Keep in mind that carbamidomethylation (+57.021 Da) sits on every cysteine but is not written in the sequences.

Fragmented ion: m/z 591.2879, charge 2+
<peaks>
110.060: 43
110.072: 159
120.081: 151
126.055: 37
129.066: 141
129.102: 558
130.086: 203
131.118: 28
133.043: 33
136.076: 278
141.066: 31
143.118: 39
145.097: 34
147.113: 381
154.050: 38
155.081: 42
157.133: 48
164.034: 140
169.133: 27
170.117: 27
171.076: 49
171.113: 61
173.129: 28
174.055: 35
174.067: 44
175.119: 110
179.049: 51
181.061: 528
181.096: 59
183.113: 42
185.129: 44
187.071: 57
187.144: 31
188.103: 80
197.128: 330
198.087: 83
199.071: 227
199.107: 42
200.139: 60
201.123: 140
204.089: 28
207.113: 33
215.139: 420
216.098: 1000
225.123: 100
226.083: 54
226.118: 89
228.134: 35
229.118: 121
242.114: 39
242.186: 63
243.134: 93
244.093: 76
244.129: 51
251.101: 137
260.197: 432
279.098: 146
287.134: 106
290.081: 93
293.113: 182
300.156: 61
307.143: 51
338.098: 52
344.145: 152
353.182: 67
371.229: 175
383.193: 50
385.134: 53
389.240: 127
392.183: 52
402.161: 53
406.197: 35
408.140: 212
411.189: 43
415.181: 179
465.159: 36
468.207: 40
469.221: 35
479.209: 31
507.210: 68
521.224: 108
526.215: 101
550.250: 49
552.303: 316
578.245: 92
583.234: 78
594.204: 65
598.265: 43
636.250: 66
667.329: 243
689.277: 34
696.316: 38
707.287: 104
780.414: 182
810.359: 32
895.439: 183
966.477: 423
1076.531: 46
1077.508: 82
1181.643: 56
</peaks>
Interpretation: SQADIDYELK
Reliability: 0.99
Mods: none
Molecular formula: C51H80N12O20
Calculated mass: 1180.5612 Da
Explained intensity: 52%
Bond coverage: 8 of 9
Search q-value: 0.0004
Stretches of unproven order: S1-Q2
Fragment annotation: y1-18 = 129.102, y1-17 = 130.086, imm(Y) = 136.076, y1 = 147.113, a2 = 188.103, b2-18 = 198.087, b2-17 = 199.071, b2 = 216.098, y2-18 = 242.186, y2 = 260.197, b3 = 287.134, internal ADI = 300.156, internal DID = 344.145, y3-18 = 371.229, b4-17 = 385.134, y3 = 389.240, internal IDY = 392.183, b4 = 402.161, internal YEL = 406.197, internal DYE = 408.140, internal ADID = 415.181, internal DIDY = 507.210, internal IDYE = 521.224, y4 = 552.303, y5 = 667.329, y6 = 780.414, y7 = 895.439, y8 = 966.477, y9-18 = 1076.531, y9-17 = 1077.508

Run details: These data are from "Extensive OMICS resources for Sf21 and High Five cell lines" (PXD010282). Organisms in this study: Spodoptera frugiperda and Trichoplusia ni. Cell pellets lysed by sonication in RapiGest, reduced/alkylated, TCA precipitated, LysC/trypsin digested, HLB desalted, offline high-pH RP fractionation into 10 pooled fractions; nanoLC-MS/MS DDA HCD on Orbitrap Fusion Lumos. The digest was prepared with trypsin. Charge deconvolution was applied to those fragments whose charge was readable.